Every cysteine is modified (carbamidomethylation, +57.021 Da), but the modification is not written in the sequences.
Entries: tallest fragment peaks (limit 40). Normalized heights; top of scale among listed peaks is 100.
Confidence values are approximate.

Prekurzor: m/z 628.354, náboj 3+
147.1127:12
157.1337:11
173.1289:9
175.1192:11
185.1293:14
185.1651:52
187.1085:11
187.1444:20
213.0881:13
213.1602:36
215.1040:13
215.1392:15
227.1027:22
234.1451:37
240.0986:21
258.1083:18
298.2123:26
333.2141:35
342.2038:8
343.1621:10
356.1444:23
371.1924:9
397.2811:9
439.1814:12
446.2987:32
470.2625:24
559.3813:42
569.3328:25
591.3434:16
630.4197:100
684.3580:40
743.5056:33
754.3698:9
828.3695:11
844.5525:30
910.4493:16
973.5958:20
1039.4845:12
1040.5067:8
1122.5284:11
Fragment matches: 147.1127 is y1; 157.1337 is internal LA-CO; 185.1293 is internal LA; 185.1651 is a2; 187.1085 is internal VS; 213.0881 is internal DP; 213.1602 is b2; 215.1040 is internal VD; 215.1392 is y4-NH3 2+; 227.1027 is internal PE; 234.1451 is y2; 240.0986 is internal EQ-H2O; 258.1083 is internal EQ; 298.2123 is internal LAI; 333.2141 is y3; 342.2038 is b3; 343.1621 is internal QVD; 356.1444 is internal PEE; 371.1924 is internal LEQ; 397.2811 is internal AIIV; 446.2987 is y4; 470.2625 is b4; 559.3813 is y5; 569.3328 is b5; 591.3434 is y11-H2O 2+; 630.4197 is y6; 684.3580 is b6; 743.5056 is y7; 844.5525 is y8; 910.4493 is b8; 973.5958 is y9; 1122.5284 is b10-H2O
Top candidate: VLEQVDPEETLAIIVSK [confident, 99%]
Mods: none
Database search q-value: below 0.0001

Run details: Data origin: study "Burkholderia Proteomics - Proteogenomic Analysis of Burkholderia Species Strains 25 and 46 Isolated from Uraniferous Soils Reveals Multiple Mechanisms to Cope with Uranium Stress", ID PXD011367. Sampled organism(s): Burkholderia sp. H5.7(2011). The sample: strain: SRS-46; genome: SAMN08567954; material: cells; treatment: untreated (no uranium); dose: 0 µM uranium; time: 1 day; medium: 4 M medium with 0.04% yeast extract. Cleaved with trypsin. Tandem mass spectra were obtained on Q Exactive.